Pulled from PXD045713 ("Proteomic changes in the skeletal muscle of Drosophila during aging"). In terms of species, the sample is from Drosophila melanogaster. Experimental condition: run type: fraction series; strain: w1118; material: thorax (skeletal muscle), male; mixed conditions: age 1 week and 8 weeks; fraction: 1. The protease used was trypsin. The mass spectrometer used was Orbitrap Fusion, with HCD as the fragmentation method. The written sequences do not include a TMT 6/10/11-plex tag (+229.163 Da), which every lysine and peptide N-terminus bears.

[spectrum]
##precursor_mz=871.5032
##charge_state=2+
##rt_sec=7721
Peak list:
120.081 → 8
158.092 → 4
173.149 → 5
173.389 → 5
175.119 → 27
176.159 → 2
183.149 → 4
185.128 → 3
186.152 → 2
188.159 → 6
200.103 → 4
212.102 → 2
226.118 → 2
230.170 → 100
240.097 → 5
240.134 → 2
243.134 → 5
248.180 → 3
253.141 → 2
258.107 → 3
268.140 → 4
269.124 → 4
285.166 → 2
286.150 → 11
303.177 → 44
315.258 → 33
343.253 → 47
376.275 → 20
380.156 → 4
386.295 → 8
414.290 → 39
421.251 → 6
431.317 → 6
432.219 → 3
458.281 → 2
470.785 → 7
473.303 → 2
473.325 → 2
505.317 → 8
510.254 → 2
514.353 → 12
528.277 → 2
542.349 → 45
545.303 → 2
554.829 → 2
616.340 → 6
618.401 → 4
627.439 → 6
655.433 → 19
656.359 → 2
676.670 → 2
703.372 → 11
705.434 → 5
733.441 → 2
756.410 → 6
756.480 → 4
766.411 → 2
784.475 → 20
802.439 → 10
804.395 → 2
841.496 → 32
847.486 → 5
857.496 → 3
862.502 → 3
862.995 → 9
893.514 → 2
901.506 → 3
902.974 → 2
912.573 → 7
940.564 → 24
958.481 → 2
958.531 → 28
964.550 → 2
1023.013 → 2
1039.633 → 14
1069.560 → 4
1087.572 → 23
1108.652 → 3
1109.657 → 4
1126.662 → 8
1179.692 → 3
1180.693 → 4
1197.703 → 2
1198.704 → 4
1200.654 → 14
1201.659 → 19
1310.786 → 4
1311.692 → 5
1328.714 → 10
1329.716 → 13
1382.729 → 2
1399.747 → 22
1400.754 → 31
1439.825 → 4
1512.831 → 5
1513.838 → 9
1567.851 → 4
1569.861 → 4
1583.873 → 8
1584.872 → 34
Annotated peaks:
175.119	y1+ +R
303.177	y2+ +Q
432.219	y3+ +E
545.303	y4+ +L
616.340	y5+ +A
703.372	y6+ +S
802.439	y7+ +V
901.506	y8+ +V
958.531	y9+ +G
1087.572	y10+ +E
1200.654	y11+ +L
1328.714	y12+ +Q
1399.747	y13+ +A
343.253	b1+ +L
414.290	b2+ +A
542.349	b3+ +Q
655.433	b4+ +L
784.475	b5+ +E
841.496	b6+ +G
940.564	b7+ +V
1039.633	b8+ +V
1126.662	b9+ +S
1197.703	b10+ +A
1310.786	b11+ +L
1439.825	b12+ +E
158.092	y1-NH3+
285.166	y2-H2O+
286.150	y2-NH3+
528.277	y4-NH3+
1069.560	y10-H2O+
1311.692	y12-NH3+
1382.729	y13-NH3+
1108.652	b9-H2O+
1179.692	b10-H2O+
315.258	a1+
386.295	a2+
514.353	a3+
627.439	a4+
756.480	a5+
912.573	a7+
862.502	parent-H2O++
862.995	parent-NH3++
185.128	AL internal
200.103	AQ internal
240.097	EQ-H2O internal
243.134	LE internal
258.107	EQ internal
230.170	whole tag
1109.657	b9-H2O+ iso1
1180.693	b10-H2O+ iso1
1201.659	y11+ iso1
1329.716	y12+ iso1
1400.754	y13+ iso1
Proposed peptide: LAQLEGVVSALEQR (firm, 99%)
Mods: only the fixed ones; Theoretical neutral mass: 1740.9937 Da; Intensity explained: 78%; Source protein: LD18447p (mRF1, Q9VK20); Position in protein: 59-72; Order not fixed by the main ion series: none